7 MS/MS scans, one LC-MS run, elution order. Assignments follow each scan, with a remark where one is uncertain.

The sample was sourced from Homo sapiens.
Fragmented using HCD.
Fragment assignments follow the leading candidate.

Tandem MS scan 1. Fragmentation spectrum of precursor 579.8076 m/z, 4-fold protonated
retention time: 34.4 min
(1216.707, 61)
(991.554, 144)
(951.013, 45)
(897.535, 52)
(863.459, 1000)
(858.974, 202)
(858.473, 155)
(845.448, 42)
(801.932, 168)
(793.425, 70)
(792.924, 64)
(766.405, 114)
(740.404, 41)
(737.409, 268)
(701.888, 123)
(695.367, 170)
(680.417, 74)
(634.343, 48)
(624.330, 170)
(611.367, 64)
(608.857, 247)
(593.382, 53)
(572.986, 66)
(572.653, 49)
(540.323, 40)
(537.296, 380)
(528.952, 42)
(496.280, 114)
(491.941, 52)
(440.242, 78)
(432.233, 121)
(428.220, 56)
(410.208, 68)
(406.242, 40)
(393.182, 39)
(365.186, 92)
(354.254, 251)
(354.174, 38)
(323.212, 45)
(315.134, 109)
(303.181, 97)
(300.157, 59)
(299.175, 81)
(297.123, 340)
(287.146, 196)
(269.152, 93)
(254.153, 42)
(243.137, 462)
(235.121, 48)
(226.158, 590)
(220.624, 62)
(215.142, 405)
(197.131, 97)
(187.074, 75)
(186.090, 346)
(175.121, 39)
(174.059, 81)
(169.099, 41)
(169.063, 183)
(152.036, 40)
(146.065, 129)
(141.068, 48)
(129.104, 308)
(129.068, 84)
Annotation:
- y9, 863.46
- y5, 537.30
- internal-KKP, 354.25
- y6, 624.33
- y7, 695.37
- y10, 991.55
- y9++, 432.23
- y8, 766.41
- y10++, 496.28
- y3, 303.18
- y5++, 269.15
- y4, 440.24
- y4++, 220.62
- y9-H2O, 845.45
- y1, 175.12
First choice: (+43.01)-GLQRQQWEAGKKPAASPHAGR, 90%
Monoisotopic mass: 2315.1995 Da; Bonds covered: 9 of 20; Neutral mass: 2315.201 Da; Residues whose order the peaks leave open: G1-K11, A19-G20

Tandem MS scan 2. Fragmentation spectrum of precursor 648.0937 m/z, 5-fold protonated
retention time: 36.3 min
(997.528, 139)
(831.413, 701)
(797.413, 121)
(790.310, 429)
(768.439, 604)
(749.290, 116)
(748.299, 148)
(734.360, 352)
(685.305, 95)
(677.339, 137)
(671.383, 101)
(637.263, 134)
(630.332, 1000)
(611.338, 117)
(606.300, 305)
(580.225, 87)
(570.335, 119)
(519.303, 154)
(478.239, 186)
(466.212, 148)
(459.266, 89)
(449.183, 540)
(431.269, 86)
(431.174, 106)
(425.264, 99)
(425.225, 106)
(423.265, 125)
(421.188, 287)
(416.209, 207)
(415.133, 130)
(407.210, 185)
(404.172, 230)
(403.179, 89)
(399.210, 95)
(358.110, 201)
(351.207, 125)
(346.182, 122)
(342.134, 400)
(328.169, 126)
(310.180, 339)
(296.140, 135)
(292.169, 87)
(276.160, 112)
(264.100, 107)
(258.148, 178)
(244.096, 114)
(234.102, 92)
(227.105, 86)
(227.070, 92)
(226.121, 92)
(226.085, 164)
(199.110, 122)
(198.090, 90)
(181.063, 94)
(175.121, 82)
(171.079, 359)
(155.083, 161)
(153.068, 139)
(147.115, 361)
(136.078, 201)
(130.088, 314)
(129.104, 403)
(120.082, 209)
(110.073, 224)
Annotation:
- y9, 831.41
- y1-H2O, 129.10
- internal-PED, 342.13
- y1, 147.12
- y8, 734.36
- y1-NH3, 130.09
- y6, 606.30
- H immonium, 110.07
- y9++, 416.21
- y4, 478.24
- y2-H2O, 258.15
- y7, 677.34
- internal-GTH, 296.14
- a3, 346.18
- y2, 276.16
- internal-PGA, 226.12
First choice: MLEGQLEAREPKEGTHPEDPC(+57.02)PGAGAAMEK with an M+1 precursor, 45%; or MLEGQ(+0.98)LEAREPKEGTHPEDPC(+57.02)PGAGAAMEK, 15%; or something unlisted, 40%
Neutral mass: 3235.432 Da (M+1 peak)

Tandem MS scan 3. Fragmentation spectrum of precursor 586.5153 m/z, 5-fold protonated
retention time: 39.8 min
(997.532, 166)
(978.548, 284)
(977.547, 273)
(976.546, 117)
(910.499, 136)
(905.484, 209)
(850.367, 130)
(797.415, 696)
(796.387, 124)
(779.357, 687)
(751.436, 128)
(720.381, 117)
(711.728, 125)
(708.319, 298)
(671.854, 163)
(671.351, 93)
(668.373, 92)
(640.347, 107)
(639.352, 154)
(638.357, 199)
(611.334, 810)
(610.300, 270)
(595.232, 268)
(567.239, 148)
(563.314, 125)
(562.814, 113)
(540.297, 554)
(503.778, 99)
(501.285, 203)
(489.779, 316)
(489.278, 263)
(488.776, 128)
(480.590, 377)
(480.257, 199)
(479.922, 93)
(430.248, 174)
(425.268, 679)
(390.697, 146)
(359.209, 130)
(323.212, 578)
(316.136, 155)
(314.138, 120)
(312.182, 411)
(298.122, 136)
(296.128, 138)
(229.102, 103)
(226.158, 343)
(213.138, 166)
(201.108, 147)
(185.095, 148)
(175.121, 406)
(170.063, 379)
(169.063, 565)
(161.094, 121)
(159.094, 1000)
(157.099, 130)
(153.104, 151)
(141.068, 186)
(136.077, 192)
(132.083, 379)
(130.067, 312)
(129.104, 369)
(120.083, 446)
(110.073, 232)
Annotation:
- W immonium, 159.09
- y5, 611.33
- y6, 797.42
- y3, 425.27
- y4, 540.30
- y2, 312.18
- y1, 175.12
- a1, 129.10
- H immonium, 110.07
- y3++, 213.14
- y8, 997.53
- y6-NH3++, 390.70
- y7, 910.50
- b1, 157.10
First choice: (+43.01)-LQQQITSLHQELGRQQSLWADIHR, 90%
Monoisotopic mass: 2927.5114 Da; Bonds covered: 9 of 23; Neutral mass: 2927.540 Da; Residues whose order the peaks leave open: Q2-Q16

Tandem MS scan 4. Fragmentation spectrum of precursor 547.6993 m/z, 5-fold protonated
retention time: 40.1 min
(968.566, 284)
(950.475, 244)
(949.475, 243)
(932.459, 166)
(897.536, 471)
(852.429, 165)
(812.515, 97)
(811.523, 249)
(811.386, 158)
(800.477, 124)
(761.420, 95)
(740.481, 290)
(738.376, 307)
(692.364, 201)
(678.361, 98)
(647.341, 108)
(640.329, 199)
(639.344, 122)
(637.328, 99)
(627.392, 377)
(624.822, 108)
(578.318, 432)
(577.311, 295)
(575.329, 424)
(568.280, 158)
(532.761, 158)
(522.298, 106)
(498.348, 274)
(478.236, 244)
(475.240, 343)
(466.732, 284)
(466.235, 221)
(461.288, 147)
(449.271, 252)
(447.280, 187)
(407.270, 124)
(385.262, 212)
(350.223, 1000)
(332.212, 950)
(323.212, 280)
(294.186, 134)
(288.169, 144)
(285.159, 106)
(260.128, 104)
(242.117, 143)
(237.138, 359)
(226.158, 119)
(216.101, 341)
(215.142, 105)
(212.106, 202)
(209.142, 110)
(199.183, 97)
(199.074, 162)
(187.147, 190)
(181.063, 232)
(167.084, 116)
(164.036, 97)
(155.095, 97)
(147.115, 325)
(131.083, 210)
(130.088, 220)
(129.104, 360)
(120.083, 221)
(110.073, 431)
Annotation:
- y8, 897.54
- H immonium, 110.07
- y5, 575.33
- y1-H2O, 129.10
- b2, 216.10
- y1, 147.12
- y9, 968.57
- internal-PPK, 323.21
- y8++, 449.27
- y1-NH3, 130.09
- b2-NH3, 199.07
- y5++, 288.17
- internal-SAT-H2O, 242.12
- y7, 800.48
- internal-SAT, 260.13
First choice: SQSATLLGQRWSSNHLAPPKPMSLK, 90%
Monoisotopic mass: 2733.4385 Da; Bonds covered: 6 of 24; Neutral mass: 2733.460 Da; Residues whose order the peaks leave open: S1-Q2, S3-L16, P19-K20, P21-L24

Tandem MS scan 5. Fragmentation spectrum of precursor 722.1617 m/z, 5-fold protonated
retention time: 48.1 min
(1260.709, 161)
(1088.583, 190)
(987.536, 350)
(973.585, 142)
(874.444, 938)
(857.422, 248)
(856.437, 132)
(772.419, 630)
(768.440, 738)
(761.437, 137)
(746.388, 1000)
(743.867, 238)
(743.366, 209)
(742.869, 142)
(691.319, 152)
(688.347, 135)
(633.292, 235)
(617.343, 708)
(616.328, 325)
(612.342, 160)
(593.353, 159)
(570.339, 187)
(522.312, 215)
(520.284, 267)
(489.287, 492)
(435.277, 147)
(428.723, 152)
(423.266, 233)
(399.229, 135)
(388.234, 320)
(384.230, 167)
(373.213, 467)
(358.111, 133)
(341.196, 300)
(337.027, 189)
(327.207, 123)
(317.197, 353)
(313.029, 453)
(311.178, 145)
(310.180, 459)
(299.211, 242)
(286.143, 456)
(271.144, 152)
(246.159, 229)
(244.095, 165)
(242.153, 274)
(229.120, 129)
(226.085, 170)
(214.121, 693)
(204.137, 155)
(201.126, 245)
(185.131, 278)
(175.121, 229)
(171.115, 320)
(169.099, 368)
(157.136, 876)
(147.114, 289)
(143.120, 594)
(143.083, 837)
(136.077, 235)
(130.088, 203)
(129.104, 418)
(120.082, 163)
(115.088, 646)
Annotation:
- y7, 746.39
- y8, 874.44
- y6, 617.34
- internal-AAA, 214.12
- y5, 489.29
- y3, 317.20
- y9, 987.54
- y4, 388.23
- internal-RSP, 341.20
- y8-NH3, 857.42
- y1, 175.12
- y2, 246.16
- y10, 1088.58
- y8-H2O++, 428.72
- y8-H2O, 856.44
First choice: (+42.01)-MHPSSRSPQNSGGRKSPVQASQATTLQEQTAAAR, 90%
Monoisotopic mass: 3605.7717 Da; Bonds covered: 10 of 33; Neutral mass: 3605.772 Da; Residues whose order the peaks leave open: M1-T24

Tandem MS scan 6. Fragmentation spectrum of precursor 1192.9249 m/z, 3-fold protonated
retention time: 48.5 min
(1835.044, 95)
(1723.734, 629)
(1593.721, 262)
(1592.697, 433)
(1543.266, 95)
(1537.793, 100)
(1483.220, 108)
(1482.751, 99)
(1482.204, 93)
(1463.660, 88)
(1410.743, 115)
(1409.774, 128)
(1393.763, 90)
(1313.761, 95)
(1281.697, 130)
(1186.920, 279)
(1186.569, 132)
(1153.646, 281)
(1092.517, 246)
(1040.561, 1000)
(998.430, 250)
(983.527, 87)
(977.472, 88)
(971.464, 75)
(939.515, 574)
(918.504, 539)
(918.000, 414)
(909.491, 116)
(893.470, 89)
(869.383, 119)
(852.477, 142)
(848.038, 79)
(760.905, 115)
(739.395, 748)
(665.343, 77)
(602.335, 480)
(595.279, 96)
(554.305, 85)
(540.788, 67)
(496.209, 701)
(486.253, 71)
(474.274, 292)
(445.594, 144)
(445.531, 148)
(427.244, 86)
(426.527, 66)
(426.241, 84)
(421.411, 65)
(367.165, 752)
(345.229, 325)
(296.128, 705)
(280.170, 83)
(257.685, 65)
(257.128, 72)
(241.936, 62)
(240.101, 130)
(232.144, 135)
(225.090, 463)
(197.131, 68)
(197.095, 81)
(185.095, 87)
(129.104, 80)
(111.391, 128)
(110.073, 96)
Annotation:
- y9, 1040.56
- y6, 739.40
- y8, 939.52
- y16++ isotope, 918.50
- y5, 602.34
- y16++, 918.00
- y3, 345.23
- y4, 474.27
- y10, 1153.65
- p-H2O+++, 1186.92
- y7, 852.48
- y2, 232.14
- y11, 1281.70
- y12, 1409.77
- y16-NH3++, 909.49
- y13-NH3++, 760.91
- H immonium, 110.07
- b29-H2O++, 1543.27
- internal-PS, 185.10
- internal-PSLQ, 426.24
- internal-QQ, 257.13
- internal-VP, 197.13
First choice: TPAAAEVPREDSNAGEM(+15.99)PSLQQQITSLHQELGR, 90%
Monoisotopic mass: 3575.7274 Da; Bonds covered: 12 of 32; Neutral mass: 3575.753 Da; Residues whose order the peaks leave open: T1-M17, P18-Q21, G32-R33

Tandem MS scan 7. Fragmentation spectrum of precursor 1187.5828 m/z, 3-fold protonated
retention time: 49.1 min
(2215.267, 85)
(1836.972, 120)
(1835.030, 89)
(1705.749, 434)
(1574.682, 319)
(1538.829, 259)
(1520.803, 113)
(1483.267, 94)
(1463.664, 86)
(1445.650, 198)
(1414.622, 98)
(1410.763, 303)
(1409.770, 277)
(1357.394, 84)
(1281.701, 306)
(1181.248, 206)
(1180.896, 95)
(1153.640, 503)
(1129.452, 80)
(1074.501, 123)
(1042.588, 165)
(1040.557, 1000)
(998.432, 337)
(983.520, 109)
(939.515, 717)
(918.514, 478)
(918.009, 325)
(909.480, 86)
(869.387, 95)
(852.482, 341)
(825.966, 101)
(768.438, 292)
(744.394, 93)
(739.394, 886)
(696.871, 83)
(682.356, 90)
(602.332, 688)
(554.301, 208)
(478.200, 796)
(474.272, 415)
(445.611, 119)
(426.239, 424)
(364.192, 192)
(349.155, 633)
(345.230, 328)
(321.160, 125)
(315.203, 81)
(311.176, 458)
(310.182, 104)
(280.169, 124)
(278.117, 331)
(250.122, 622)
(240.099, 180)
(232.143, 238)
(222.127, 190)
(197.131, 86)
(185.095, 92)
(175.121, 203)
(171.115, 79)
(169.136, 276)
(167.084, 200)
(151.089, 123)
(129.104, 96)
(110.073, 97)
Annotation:
- y9, 1040.56
- y6, 739.39
- y8, 939.52
- y5, 602.33
- y10, 1153.64
- y16++ isotope, 918.51
- internal-PAAA, 311.18
- internal-PSLQ, 426.24
- y4, 474.27
- y7, 852.48
- y3, 345.23
- y16++, 918.01
- y11, 1281.70
- y12 isotope, 1410.76
- y12, 1409.77
- internal-VP-CO, 169.14
- y2, 232.14
- internal-PSLQQ, 554.30
- y1, 175.12
- internal-PS-H2O, 167.08
- y13-NH3, 1520.80
- y17++, 983.52
- y14++, 825.97
- H immonium, 110.07
- internal-PS, 185.10
- internal-PSLQQQ, 682.36
- y16, 1835.03
- y16-NH3++, 909.48
- internal-VP, 197.13
- y12-NH3++, 696.87
- a2, 171.12
First choice: TPAAAEVPREDSNAGEMPSLQQQITSLHQELGR, 90%
Monoisotopic mass: 3559.7325 Da; Bonds covered: 15 of 32; Neutral mass: 3559.727 Da; Residues whose order the peaks leave open: T1-E16, P18-S19, L20-Q21